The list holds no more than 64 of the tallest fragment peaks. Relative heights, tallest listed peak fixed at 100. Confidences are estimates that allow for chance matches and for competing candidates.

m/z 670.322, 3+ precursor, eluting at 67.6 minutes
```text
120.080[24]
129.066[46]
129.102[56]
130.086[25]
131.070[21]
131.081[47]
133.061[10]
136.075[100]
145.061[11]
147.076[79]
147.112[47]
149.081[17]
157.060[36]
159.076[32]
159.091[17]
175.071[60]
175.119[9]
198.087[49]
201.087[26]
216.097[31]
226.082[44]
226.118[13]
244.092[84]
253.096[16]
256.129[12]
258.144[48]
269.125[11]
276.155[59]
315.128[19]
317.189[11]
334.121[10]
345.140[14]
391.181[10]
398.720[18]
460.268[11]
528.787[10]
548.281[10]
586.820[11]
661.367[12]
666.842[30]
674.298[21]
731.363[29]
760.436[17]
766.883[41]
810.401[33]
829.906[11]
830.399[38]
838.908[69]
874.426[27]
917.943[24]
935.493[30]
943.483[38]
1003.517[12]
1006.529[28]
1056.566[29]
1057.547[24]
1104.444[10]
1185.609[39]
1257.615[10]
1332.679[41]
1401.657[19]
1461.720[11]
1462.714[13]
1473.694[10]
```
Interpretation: SSSAGSAEFEIIRGPEDEK - secure
PTMs: none; Formula: C84H133N23O34; Calculated mass: 2007.9385 Da; Intensity explained: 72%; Measured neutral mass: 2007.944 Da; Order not shown by the fragments: G14-E16
Peak labels:
```text
120.080[24] [imm F]
129.066[46] [int(AG)]
129.102[56] [y(1)-H2O]
130.086[25] [y(1)-NH3]
131.070[21] [?]
131.081[47] [int(SA-CO)]
133.061[10] [?]
136.075[100] [?]
145.061[11] [int(GS)]
147.076[79] [a(2)]
147.112[47] [y(1)]
149.081[17] [?]
157.060[36] [b(2)-H2O]
159.076[32] [int(SA)]
159.091[17] [?]
175.071[60] [b(2)]
175.119[9] [?]
198.087[49] [int(SAG-H2O)]
201.087[26] [int(AE)]
216.097[31] [int(SAG)]
226.082[44] [?]
226.118[13] [?]
244.092[84] [b(3)-H2O]
253.096[16] [?]
256.129[12] [?]
258.144[48] [y(2)-H2O]
269.125[11] [?]
276.155[59] [y(2)]
315.128[19] [b(4)-H2O]
317.189[11] [?]
334.121[10] [?]
345.140[14] [int(GSAE)]
391.181[10] [y(3)]
398.720[18] [?]
460.268[11] [?]
528.787[10] [y(9)++]
548.281[10] [?]
586.820[11] [?]
661.367[12] [?]
666.842[30] [y(11)++]
674.298[21] [y(6)]
731.363[29] [y(12)++]
760.436[17] [?]
766.883[41] [y(13)++]
810.401[33] [y(14)++]
829.906[11] [y(15)-H2O++]
830.399[38] [y(7)]
838.908[69] [y(15)++]
874.426[27] [y(16)++]
917.943[24] [y(17)++]
935.493[30] [?]
943.483[38] [y(8)]
1003.517[12] [?]
1006.529[28] [?]
1056.566[29] [y(9)]
1057.547[24] [?]
1104.444[10] [?]
1185.609[39] [y(10)]
1257.615[10] [?]
1332.679[41] [y(11)]
1401.657[19] [?]
1461.720[11] [y(12)]
1462.714[13] [y(12) M+1]
1473.694[10] [?]
```

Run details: Sample organism: Marchantia polymorpha. Proteins were proteolysed with trypsin. Peptides were fragmented with HCD and the spectra were recorded on Orbitrap Exploris 480.